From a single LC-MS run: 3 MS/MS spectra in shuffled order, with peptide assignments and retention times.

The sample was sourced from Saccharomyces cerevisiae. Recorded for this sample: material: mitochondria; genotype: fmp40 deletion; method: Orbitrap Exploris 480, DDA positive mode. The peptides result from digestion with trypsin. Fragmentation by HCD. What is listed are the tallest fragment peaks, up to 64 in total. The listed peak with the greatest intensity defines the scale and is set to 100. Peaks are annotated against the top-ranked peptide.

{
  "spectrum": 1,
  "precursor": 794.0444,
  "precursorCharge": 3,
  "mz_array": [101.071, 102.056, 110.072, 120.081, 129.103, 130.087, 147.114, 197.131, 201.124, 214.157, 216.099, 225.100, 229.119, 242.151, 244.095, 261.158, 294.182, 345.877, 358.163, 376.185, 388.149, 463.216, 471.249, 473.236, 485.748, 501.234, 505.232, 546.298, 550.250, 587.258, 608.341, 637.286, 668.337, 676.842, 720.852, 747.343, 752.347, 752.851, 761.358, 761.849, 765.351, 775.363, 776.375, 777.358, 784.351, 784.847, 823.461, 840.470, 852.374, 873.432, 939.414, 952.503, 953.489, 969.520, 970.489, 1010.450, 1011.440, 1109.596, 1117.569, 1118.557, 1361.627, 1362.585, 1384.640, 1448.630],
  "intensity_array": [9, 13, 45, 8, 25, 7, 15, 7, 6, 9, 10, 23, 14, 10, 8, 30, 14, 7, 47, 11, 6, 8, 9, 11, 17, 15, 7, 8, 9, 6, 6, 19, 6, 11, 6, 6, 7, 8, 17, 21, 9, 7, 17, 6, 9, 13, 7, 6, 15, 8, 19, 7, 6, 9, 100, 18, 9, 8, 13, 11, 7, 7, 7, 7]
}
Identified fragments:
y1 +K: 147.114
y2 +N: 261.158
y3 +N(+0.98): 376.185
y4 +S: 463.216
y5 +S: 550.250
y6 +S: 637.286
y7 +Q: 765.351
y8 +S: 852.374
y9 +S: 939.414
y10 +A: 1010.450
b2 +QL: 242.151
b7: 840.470
b8 +E: 969.520
y1-H2O: 129.103
y1-NH3: 130.087
y7-H2O: 747.343
b7-NH3: 823.461
b8-NH3: 952.503
b10-H2O: 1109.596
b12-H2O++: 676.842
a1: 101.071
a2: 214.157
int DIE: 358.163
imm(E): 102.056
Possible identities: {"QLIKDIEEGTNEASSQSSSN(+0.98)NK": 0.90, "QLIKDIEEGTNEASSQSSSNN(+0.98)K": 0.05}
Localization is not certain.
tR = 31.4 min

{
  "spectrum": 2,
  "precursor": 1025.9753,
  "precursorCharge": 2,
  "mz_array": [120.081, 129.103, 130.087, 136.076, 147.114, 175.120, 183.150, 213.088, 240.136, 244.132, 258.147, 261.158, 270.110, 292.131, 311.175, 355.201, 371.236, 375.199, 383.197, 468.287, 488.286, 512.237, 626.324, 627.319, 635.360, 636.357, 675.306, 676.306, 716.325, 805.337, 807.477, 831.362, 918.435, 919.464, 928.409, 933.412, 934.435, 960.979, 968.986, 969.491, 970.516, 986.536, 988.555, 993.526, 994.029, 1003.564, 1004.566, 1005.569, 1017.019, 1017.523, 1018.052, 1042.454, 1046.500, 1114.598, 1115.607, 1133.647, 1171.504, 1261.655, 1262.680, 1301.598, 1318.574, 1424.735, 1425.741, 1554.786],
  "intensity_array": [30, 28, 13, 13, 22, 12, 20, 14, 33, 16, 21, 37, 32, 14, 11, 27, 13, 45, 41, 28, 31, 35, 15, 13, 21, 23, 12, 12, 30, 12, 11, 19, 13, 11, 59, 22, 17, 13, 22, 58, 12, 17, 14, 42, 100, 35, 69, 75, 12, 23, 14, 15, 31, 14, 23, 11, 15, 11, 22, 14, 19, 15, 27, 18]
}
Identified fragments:
y1 +K: 147.114
y6: 716.325
y7 +N(+0.98): 831.362
y8 +P: 928.409
y9 +N: 1042.454
y10 +E: 1171.504
y11 +F: 1318.574
y13++ +YQ: 805.337
b3 +GSI: 258.147
b4 +L: 371.236
y1-H2O: 129.103
y1-NH3: 130.087
b3-H2O: 240.136
int PN(+0.98)G: 270.110
imm(F): 120.081
imm(Y): 136.076
Possible identities: {"GSILAYQFENPN(+0.98)GSDFYK": 0.98}
tR = 63.9 min

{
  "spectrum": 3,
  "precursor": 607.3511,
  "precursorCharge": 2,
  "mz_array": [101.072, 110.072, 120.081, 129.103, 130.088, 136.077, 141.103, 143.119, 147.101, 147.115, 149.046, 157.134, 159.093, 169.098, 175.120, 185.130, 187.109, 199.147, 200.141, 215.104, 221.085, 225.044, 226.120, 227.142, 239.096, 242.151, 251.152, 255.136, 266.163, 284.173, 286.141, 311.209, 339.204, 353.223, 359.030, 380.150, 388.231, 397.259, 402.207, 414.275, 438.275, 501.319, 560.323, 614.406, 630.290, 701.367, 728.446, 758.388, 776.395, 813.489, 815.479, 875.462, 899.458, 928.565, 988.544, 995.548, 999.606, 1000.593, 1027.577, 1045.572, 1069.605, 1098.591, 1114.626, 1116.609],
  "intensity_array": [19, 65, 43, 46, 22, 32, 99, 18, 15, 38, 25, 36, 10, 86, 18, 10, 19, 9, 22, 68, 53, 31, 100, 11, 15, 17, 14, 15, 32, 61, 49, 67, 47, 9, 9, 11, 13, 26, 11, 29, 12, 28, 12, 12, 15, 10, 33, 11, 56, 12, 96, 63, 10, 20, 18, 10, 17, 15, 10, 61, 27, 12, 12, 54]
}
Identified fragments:
y1 +R: 175.120
y3 +NV: 388.231
y4 +L: 501.319
y5 +L: 614.406
y6 +N: 728.446
y7 +S: 815.479
y8 +L: 928.565
y9 +A: 999.606
y10 +D: 1114.626
b2 +VD: 215.104
b3 +A: 286.141
a2: 187.109
Possible identities: {"VDALSNLLNVR": 0.99}
tR = 66.1 min